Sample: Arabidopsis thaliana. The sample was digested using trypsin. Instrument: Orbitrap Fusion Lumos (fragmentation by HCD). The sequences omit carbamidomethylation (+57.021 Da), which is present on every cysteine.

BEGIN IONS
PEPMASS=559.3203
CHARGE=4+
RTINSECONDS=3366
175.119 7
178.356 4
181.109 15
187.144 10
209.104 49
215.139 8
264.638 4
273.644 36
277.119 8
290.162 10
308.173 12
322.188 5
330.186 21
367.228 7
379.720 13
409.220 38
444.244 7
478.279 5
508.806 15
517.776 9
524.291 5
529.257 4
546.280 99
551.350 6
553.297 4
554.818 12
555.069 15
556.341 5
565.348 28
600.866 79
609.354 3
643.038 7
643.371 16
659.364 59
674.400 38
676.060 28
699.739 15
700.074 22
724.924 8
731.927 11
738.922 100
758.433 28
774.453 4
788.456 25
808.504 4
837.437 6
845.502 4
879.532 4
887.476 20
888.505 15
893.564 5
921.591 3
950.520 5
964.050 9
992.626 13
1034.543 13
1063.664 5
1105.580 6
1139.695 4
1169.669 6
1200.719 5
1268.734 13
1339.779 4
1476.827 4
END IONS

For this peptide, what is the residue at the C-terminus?
R (arginine).

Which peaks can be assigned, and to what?
y1 175.119
y2 322.188
y3 409.220
y4 546.280
y4 2+ 273.644
y5 659.364
y5 2+ 330.186
y6 758.433
y6 2+ 379.720
y7 887.476
y7 2+ 444.244
y8 1034.543
y8 2+ 517.776
y9 1105.580
y9 2+ 553.297
y17 2+ 964.050
y17 3+ 643.038
y18 3+ 676.060
y19 3+ 699.739
b2 209.104
b3 308.173
b5 478.279
b7 2+ 367.228
b10 2+ 508.806
b11 2+ 565.348
b12 1200.719
b12 2+ 600.866
b13 2+ 674.400
b14 1476.827
b14 2+ 738.922
b15 2+ 788.456
b17 3+ 609.354
y4-NH3 529.257
y4-H2O 2+ 264.638
b3-H2O 290.162
b11-H2O 2+ 556.341
a2 181.109
prec-H2O 4+ 554.818
prec-NH3 4+ 555.069
internal FE 277.119
y17 3+ isotope 643.371
y19 3+ isotope 700.074

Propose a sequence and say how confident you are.
1. HAVGLVRPVSIAFEVIHSFR | firm, 99%

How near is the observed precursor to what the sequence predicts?
The expected m/z is 559.3194, making the error +1.7 ppm.